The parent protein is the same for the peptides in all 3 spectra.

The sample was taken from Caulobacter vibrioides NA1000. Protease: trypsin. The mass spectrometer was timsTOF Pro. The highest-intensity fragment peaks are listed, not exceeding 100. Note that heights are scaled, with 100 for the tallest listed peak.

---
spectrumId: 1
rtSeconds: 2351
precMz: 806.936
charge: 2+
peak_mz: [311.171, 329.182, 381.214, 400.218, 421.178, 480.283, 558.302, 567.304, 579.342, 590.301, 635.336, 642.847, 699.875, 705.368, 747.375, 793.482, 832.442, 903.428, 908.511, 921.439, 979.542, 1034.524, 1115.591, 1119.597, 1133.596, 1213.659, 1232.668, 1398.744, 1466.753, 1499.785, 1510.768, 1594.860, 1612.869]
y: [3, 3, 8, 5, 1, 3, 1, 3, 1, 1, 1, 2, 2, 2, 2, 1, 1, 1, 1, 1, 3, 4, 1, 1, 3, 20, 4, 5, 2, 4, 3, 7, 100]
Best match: ITNAPHADTLVVYAK
Assignment confidence: 0.99
Matched peaks:
381.21 y3
480.28 y4
579.34 y5
793.48 y7
908.51 y8
979.54 y9
1213.66 y11
642.85 y12++
1398.74 y13
699.88 y13++
1499.79 y14
329.18 b3
400.22 b4
705.37 b7
921.44 b9
1034.52 b10
1133.60 b11
567.30 b11++
1232.67 b12
1466.75 b14
311.17 b3-H2O
903.43 b9-H2O
1115.59 b11-H2O
558.30 b11-H2O++
1612.87 precursor

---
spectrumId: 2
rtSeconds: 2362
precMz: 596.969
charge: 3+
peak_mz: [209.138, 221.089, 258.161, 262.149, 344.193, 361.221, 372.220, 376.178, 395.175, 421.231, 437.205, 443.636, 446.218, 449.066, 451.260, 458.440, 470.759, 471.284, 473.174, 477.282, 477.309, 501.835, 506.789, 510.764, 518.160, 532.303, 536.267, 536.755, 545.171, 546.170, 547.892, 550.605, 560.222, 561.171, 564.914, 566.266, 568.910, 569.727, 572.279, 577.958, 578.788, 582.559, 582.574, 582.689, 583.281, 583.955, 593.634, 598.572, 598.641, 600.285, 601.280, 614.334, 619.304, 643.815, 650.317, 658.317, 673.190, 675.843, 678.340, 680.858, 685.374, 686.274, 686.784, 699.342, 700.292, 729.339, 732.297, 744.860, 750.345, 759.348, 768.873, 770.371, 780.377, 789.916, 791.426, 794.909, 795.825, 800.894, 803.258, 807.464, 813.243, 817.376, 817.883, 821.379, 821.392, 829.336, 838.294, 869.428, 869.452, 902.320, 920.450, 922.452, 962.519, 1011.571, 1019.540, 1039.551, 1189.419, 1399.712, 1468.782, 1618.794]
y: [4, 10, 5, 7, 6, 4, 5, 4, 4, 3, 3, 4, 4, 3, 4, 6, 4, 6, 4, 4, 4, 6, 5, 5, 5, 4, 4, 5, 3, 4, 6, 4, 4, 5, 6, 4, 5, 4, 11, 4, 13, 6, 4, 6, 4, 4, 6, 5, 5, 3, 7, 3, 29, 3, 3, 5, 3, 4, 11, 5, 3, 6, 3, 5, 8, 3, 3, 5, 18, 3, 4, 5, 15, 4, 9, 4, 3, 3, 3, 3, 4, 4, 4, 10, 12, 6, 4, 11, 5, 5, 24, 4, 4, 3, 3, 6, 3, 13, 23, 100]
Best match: GLGYLEHVVAMEEVSR
Assignment confidence: 0.99
Matched peaks:
262.15 y2
361.22 y3
619.30 y5
750.35 y6
821.38 y7
920.45 y8
578.79 y10++
1618.79 y14
577.96 y15+++
770.37 b7
869.45 b8
1039.55 b10
650.32 b12++
344.19 y3-NH3
800.89 y14-H2O++

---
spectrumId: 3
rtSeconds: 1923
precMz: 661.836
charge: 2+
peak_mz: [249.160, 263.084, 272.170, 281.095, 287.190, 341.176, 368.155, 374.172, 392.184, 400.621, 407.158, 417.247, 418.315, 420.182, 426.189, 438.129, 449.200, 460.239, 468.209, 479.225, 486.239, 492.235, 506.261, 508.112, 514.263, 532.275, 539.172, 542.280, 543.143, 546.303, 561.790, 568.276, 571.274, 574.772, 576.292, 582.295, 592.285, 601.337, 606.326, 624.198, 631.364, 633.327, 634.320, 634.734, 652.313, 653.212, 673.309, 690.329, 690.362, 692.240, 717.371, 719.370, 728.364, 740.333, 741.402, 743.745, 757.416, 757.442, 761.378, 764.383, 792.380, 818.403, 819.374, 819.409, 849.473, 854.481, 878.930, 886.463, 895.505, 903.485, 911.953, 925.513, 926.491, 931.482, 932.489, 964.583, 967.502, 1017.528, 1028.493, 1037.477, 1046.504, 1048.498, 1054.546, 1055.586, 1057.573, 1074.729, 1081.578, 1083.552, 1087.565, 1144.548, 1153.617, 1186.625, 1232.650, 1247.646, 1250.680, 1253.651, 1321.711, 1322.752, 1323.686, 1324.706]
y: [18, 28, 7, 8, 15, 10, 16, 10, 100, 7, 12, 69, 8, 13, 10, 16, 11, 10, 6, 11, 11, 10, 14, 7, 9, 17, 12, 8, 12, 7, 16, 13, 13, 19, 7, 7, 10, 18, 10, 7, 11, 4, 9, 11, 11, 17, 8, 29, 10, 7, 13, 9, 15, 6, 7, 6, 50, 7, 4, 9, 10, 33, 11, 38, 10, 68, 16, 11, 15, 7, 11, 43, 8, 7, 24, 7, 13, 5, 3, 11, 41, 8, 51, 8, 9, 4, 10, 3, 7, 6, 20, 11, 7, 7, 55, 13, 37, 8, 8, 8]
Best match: LYDIGAGTN[Deamidated]EIR
Assignment confidence: 0.98
Matched peaks:
417.25 y3
532.28 y4
690.33 y6
761.38 y7
818.40 y8
931.48 y9
1046.50 y10
392.18 b3
633.33 b6
514.26 y4-H2O
673.31 y6-NH3
1028.49 y10-H2O
374.17 b3-H2O
249.16 a2

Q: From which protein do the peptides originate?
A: Isovaleryl-CoA dehydrogenase, mitochondrial (CCNA_02254, A0A0H3C9D3).

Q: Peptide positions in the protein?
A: GLGYLEHVVAMEEVSR (71-86), ITNAPHADTLVVYAK (165-179), LYDIGAGTNEIR (364-375).

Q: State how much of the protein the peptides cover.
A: The protein has 386 residues and they cover 43 of them (11%).